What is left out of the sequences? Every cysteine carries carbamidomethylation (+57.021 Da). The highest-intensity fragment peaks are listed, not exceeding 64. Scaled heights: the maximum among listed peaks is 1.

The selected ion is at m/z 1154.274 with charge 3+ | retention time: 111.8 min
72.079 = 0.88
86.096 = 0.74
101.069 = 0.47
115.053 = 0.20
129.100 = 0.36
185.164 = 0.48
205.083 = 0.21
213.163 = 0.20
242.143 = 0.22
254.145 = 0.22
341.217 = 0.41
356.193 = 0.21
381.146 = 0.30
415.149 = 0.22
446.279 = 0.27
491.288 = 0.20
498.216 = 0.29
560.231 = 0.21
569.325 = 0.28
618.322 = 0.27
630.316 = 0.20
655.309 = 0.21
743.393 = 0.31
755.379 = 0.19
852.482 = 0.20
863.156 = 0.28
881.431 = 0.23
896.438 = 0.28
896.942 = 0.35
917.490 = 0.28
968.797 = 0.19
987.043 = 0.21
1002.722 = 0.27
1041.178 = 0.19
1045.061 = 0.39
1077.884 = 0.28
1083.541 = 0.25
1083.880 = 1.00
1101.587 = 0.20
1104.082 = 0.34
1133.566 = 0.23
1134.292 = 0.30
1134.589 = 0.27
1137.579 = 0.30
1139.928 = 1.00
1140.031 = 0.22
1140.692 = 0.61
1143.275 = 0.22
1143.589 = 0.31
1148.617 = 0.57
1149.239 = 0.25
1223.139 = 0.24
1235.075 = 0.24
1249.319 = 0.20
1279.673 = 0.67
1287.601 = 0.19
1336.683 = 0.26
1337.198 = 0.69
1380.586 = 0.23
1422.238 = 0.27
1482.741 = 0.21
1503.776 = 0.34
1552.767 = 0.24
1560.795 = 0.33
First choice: VLQNYK[+43.0058]NLQDIIAILGMDELSEDDKLTVAR - about even, 40%
Annotated peaks:
m/z 446.28: y(4)+
m/z 917.49: y(8)+
m/z 1133.57: y(10)+
m/z 896.44: y(16)++
m/z 1045.06: y(19)++
m/z 1101.59: y(20)++
m/z 1223.14: y(22)++
m/z 1279.67: y(23)++
m/z 1336.68: y(24)++
m/z 1422.24: y(25)++
m/z 1503.78: y(26)++
m/z 1560.80: y(27)++
m/z 213.16: b(2)+
m/z 341.22: b(3)+
m/z 618.32: b(5)+
m/z 630.32: b(10)++
m/z 743.39: b(12)++
m/z 185.16: a(2)+
m/z 1148.62: p-NH3+++
m/z 356.19: internal LQN
m/z 72.08: immonium V
m/z 86.10: immonium L/I
m/z 101.07: immonium Q
m/z 896.94: y(16)++ isotope

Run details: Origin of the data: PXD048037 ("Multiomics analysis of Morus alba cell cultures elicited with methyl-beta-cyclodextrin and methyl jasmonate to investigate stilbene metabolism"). Sample species: Morus alba. Conditions of this sample: material: suspension culture cells; extract: total protein, phenol extraction, tryptic digest. Cleavage enzyme: trypsin. Mass spectrometer: 6550 iFunnel Q-TOF LC/MS. Fragmentation method: CID.